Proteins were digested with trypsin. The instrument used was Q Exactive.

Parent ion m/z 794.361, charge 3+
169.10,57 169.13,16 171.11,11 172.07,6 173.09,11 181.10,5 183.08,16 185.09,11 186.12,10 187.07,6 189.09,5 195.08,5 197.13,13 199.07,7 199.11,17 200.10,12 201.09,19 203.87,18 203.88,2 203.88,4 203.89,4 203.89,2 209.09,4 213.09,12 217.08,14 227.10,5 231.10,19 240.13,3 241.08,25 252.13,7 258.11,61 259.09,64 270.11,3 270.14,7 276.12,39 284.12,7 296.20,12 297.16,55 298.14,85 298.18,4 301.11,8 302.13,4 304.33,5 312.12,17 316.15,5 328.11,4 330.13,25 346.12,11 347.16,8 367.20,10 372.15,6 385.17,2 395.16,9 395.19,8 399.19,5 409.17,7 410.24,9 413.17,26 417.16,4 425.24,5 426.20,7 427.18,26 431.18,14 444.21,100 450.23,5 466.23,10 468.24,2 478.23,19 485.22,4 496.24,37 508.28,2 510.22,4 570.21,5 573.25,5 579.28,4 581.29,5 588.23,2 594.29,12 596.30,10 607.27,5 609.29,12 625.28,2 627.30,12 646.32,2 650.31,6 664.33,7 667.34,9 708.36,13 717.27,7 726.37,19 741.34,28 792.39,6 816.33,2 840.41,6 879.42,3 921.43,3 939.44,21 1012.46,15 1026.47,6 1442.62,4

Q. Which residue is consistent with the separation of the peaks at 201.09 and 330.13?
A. The observed gap, 129.04, agrees with the residue mass of glutamate (E), 129.04.

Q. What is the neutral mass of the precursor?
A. Mass (neutral) 2380.061 Da, computed as (m/z − 1.00728) × 3.

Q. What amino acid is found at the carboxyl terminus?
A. Residue: glutamate (E).

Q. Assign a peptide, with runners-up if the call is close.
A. EAETPVVNGEASEEPTPAEPAQE
ID confidence: high
Lower-ranked matches: none

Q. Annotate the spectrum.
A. 169.10 is internal PA, 169.13 is internal PV-28, 171.11 is internal TP-28, 172.07 is internal NG, 173.09 is a2, 181.10 is internal TP-18, 183.08 is b2-18, 187.07 is internal GE, 189.09 is internal SE-28, 197.13 is internal PV, 199.07 is internal SE-18, 199.11 is internal TP, 200.10 is internal AQ, 201.09 is b2, 209.09 is internal EP-18, 213.09 is internal ET-18, 217.08 is internal SE, 227.10 is internal EP, 231.10 is internal ET, 252.13 is internal TPA-18, 258.11 is y2-18, 259.09 is y2-17, 270.14 is internal TPA, 276.12 is y2, 296.20 is internal PVV, 297.16 is internal PAQ, 298.14 is internal PAE, 298.18 is internal TPV, 301.11 is internal NGE, 302.13 is a3, 312.12 is b3-18, 328.11 is internal SEE-18, 330.13 is b3, 346.12 is internal SEE, 347.16 is y3, 367.20 is internal PTPA, 372.15 is internal NGEA, 395.19 is internal PAEP, 399.19 is internal AETP, 410.24 is internal PVVN, 413.17 is b4-18, 417.16 is internal EASE, 426.20 is y4-18, 427.18 is y4-17, 431.18 is b4, 444.21 is y4, 466.23 is internal PAEPA, 496.24 is internal PTPAE, 510.22 is b5-18, 573.25 is y5, 594.29 is internal PAEPAQ, 596.30 is internal PVVNGE, 609.29 is b6-18, 627.30 is b6, 708.36 is b7-18, 726.37 is b7, 741.34 is y7, 840.41 is b8, 879.42 is b9-18, 921.43 is y9-18, 939.44 is y9, 1026.47 is b10, 1442.62 is b14